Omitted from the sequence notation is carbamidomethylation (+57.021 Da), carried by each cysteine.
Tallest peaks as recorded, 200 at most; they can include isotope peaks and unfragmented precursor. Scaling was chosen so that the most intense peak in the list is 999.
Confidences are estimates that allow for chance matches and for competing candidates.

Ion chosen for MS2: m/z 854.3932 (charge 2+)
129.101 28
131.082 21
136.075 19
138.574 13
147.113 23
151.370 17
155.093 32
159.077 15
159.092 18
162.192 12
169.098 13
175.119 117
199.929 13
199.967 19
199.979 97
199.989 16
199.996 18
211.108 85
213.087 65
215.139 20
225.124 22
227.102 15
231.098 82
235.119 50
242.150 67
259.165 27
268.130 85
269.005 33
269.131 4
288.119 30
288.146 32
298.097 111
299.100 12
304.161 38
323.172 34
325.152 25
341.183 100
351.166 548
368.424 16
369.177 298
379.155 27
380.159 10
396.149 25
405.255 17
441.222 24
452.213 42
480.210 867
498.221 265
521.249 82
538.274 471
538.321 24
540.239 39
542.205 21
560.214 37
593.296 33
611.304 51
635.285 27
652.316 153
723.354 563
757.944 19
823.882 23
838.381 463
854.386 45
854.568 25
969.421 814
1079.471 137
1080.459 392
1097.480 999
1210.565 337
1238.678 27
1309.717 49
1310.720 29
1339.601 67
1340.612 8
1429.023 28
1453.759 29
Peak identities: 175.119 y1 +R, 304.161 y2 +E, 441.222 y3 +H, 538.274 y4 +P, 652.316 y5 +N, 723.354 y6 +A, 838.381 y7 +D, 969.421 y8 +M, 1097.480 y9 +Q, 1210.565 y10 +I, 1339.601 y11 +E, 211.108 b2 +LN(-17.03), 268.130 b3 +G, 369.177 b4 +T, 498.221 b5 +E, 611.304 b6 +I, 521.249 y4-NH3, 635.285 y5-NH3, 1079.471 y9-H2O, 1080.459 y9-NH3, 540.239 y9-H2O^2, 351.166 b4-H2O, 480.210 b5-H2O, 593.296 b6-H2O, 341.183 a4, 131.082 internal GT-CO, 159.077 internal GT, 213.087 internal TE-H2O, 231.098 internal TE, 235.119 internal PH, 242.150 internal IQ, 288.119 internal GTE, 269.131 b3 M+1, 1340.612 y11 M+1
Sequences that fit: {"LN(-17.03)GTEIQMDANPHER": 0.75, "other": 0.25}
Observed mass: 1706.772 Da

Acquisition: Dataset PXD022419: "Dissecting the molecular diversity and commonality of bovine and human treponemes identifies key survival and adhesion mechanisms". Digested with trypsin. MS/MS acquired on Q Exactive.